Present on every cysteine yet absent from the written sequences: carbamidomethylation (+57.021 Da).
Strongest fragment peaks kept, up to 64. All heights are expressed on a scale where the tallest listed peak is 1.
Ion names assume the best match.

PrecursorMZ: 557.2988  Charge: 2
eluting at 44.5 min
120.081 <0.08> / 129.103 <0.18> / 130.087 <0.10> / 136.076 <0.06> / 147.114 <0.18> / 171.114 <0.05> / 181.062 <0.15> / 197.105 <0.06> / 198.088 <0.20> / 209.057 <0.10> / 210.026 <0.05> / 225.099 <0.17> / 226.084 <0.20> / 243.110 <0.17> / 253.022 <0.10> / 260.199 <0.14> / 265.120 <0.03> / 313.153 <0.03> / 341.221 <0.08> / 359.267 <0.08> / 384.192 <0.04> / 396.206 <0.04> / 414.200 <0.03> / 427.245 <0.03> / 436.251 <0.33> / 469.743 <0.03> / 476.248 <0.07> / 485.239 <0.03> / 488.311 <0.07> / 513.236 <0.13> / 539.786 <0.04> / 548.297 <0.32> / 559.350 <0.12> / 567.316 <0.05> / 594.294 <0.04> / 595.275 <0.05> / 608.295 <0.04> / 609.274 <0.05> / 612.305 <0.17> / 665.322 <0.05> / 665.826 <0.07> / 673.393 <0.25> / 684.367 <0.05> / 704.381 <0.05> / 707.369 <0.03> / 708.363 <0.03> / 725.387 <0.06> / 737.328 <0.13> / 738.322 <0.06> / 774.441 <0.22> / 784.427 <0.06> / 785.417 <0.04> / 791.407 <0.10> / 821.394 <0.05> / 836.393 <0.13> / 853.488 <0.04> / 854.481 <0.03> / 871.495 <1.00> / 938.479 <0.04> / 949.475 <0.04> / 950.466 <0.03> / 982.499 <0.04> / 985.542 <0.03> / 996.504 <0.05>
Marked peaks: {"y1": 147.114, "y2": 260.199, "y3": 359.267, "y4": 488.311, "y5": 559.350, "y6": 673.393, "y7": 774.441, "y8": 871.495, "y8(2+)": 436.251, "y9": 985.542, "b2": 243.110, "y1-18": 129.103, "y1-17": 130.087, "y8-18": 853.488, "y8-18(2+)": 427.245, "b2-18": 225.099, "b2-17": 226.084, "b7-18": 737.328, "b8-18": 836.393, "b9-18": 949.475, "b9-17": 950.466, "prec-18(2+)": 548.297, "internal NPT": 313.153, "internal PTNA": 384.192, "internal NAEV": 414.200, "internal PTNAE": 513.236, "internal PTNAEV": 612.305}
Proposed sequence: QNPTNAEVLK
Confidence: confident, 99%
Chemical formula: C47H80N14O17
Calculated mass: 1112.5826 Da
Precursor error: +0.4 ppm
Intensity explained: 66%
Bond coverage: 9 of 9
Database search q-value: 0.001
Specificity: one end was not made by the enzyme
Order not fixed by the main ion series: none

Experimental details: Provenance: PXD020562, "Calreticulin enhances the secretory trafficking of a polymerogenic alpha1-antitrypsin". Sample organism: Homo sapiens. Conditions of this sample: strain: Huh7.5; material: hepatoma cells; treatment: transfected with eYFP-ATZ; extract: GFP-Trap pull-down of eYFP-ATZ. Proteolysis was carried out with trypsin. Fragmentation method: HCD.